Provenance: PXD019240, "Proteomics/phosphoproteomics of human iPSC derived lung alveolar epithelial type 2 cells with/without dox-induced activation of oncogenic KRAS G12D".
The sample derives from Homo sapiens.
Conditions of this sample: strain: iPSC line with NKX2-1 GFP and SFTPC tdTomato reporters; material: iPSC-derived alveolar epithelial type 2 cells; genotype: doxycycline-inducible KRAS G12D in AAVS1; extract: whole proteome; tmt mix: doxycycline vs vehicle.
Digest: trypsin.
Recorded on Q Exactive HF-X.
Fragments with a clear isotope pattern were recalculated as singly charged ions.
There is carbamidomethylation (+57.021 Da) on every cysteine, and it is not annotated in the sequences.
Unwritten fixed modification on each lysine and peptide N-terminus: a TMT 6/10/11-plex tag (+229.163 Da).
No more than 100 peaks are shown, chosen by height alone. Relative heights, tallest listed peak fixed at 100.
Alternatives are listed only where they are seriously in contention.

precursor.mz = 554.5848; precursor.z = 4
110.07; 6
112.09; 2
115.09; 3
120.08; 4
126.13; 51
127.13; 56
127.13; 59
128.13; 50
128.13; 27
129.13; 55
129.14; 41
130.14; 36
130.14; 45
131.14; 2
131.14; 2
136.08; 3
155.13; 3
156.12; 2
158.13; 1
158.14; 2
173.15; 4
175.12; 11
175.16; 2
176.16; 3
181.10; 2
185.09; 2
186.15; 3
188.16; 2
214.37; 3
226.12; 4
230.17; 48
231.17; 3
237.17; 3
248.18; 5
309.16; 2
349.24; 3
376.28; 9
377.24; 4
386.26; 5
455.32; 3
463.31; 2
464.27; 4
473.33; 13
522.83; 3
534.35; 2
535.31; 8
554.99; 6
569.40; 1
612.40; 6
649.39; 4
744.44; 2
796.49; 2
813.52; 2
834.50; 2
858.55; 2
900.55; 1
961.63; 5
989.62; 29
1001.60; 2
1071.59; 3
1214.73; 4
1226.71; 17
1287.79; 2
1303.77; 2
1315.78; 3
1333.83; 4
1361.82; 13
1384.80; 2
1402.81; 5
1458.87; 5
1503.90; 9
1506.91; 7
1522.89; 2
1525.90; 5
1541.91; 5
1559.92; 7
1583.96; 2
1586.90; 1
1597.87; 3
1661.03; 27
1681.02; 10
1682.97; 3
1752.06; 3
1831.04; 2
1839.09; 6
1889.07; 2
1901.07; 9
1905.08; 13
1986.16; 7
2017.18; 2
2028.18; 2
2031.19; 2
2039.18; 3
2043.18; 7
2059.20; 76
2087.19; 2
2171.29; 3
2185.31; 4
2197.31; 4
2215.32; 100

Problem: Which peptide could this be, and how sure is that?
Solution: FSAPKPQTSPSPKR
Conf.: 99%

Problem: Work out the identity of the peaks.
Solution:
m/z 112.09: Imm-R-NH3
m/z 120.08: Imm-F
m/z 126.13: reporter ion
m/z 127.13: reporter ion
m/z 127.13: reporter ion
m/z 128.13: reporter ion
m/z 128.13: reporter ion
m/z 129.13: reporter ion
m/z 129.14: reporter ion
m/z 130.14: reporter ion
m/z 130.14: reporter ion
m/z 131.14: reporter ion
m/z 131.14: reporter ion
m/z 175.12: y1
m/z 230.17: whole tag
m/z 231.17: whole tag+i
m/z 349.24: a1
m/z 377.24: b1
m/z 464.27: b2
m/z 535.31: b3
m/z 612.40: y3-NH3
m/z 649.39: b8-H2O(2+)
m/z 796.49: y5-NH3
m/z 813.52: y5
m/z 900.55: y6
m/z 961.63: a5
m/z 989.62: b5
m/z 1001.60: y7
m/z 1214.73: b7
m/z 1226.71: y9
m/z 1287.79: a8
m/z 1315.78: b8
m/z 1384.80: b9-H2O
m/z 1402.81: b9
m/z 1583.96: y10
m/z 1586.90: b11
m/z 1681.02: y11
m/z 1752.06: y12
m/z 1839.09: y13
m/z 2215.32: parent

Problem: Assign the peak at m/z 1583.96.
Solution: At m/z 1583.96 the ion is y10, which denotes the last 10 residues (KPQTSPSPKR), charge 1+.